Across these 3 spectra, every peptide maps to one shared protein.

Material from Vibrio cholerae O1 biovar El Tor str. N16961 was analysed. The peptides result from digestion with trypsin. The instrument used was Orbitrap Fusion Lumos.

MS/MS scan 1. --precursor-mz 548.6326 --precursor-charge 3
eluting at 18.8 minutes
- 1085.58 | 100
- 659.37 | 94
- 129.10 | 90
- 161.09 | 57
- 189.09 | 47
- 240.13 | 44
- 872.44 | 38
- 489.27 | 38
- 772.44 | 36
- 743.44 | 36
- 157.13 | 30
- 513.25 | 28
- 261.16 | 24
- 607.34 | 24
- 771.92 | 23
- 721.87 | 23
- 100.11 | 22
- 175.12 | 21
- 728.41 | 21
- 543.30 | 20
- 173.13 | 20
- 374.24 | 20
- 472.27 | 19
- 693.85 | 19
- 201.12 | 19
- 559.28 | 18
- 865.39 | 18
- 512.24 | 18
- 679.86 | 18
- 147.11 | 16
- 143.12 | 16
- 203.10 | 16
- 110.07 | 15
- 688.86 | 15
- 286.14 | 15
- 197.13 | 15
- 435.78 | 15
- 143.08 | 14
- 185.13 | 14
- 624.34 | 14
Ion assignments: {"147.11": "y1", "261.16": "y2", "374.24": "y3", "489.27": "y4", "659.37": "y6", "1085.58": "y10", "543.30": "y10²⁺", "607.34": "y11²⁺", "728.41": "y13²⁺", "771.92": "y14²⁺", "189.09": "b2", "872.44": "b8", "129.10": "y1-H2O", "161.09": "a2", "173.13": "SI-CO internal", "201.12": "SI internal", "286.14": "GID internal"}
Best match: TSIEKPSEIGIDLNK
Probability correct: 0.99

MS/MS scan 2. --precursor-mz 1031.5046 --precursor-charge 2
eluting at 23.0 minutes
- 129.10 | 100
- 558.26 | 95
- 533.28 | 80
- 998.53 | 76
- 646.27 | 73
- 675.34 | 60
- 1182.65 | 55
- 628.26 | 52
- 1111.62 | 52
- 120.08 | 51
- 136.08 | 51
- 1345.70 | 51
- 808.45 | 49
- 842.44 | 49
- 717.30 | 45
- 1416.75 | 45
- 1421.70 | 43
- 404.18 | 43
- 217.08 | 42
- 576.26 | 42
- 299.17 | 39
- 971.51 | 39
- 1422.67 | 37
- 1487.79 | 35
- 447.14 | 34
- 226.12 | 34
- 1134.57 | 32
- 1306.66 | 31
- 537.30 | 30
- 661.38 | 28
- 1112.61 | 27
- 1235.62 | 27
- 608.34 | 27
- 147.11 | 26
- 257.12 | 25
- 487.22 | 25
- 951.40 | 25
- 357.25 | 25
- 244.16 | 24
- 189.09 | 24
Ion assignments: {"147.11": "y1", "537.30": "y4", "608.34": "y5", "842.44": "y7", "998.53": "y9", "1111.62": "y10", "1182.65": "y11", "1345.70": "y12", "1416.75": "y13", "1487.79": "y14", "808.45": "y15²⁺", "217.08": "b2", "447.14": "b4", "646.27": "b6", "717.30": "b7", "951.40": "b9", "129.10": "y1-H2O", "628.26": "b6-H2O", "189.09": "a2", "120.08": "Imm-F", "136.08": "Imm-Y"}
Best match: SEDDKAAYAIGVSFANYLK
Probability correct: 0.90

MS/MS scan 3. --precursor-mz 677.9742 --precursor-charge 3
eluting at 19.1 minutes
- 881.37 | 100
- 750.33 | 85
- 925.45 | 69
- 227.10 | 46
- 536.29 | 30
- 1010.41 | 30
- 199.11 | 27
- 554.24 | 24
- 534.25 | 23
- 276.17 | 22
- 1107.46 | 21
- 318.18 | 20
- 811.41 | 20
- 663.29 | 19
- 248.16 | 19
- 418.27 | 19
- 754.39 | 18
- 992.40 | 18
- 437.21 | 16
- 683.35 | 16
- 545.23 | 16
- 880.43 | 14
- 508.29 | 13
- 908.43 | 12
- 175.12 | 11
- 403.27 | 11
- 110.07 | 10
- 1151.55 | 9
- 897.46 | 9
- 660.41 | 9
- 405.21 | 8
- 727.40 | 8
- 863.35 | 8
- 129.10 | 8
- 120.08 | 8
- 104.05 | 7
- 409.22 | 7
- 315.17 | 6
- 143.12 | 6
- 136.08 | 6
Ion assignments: {"175.12": "y1", "276.17": "y2", "405.21": "y3", "534.25": "y4", "663.29": "y5", "750.33": "y6", "881.37": "y7", "1010.41": "y8", "1107.46": "y9", "554.24": "y9²⁺", "437.21": "b4", "536.29": "b5", "683.35": "b6", "754.39": "b7", "811.41": "b8", "925.45": "b9", "1151.55": "b11", "863.35": "y7-H2O", "992.40": "y8-H2O", "545.23": "y9-H2O²⁺", "908.43": "b9-NH3", "143.12": "a2", "409.22": "a4", "508.29": "a5", "897.46": "a9", "199.11": "PE-CO internal", "227.10": "PE internal", "318.18": "VFA internal", "104.05": "Imm-M", "110.07": "Imm-H", "120.08": "Imm-F"}
Best match: GIEHVFAGNPEMSEEETR
Probability correct: 0.99

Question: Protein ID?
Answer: Peptidyl-prolyl cis-trans isomerase (VC_0354, Q9KV04).

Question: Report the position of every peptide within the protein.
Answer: SEDDKAAYAIGVSFANYLK (46-64), TSIEKPSEIGIDLNK (65-79), GIEHVFAGNPEMSEEETR (85-102).

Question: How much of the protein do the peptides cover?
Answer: 20% of the protein: 52 of 259 residues.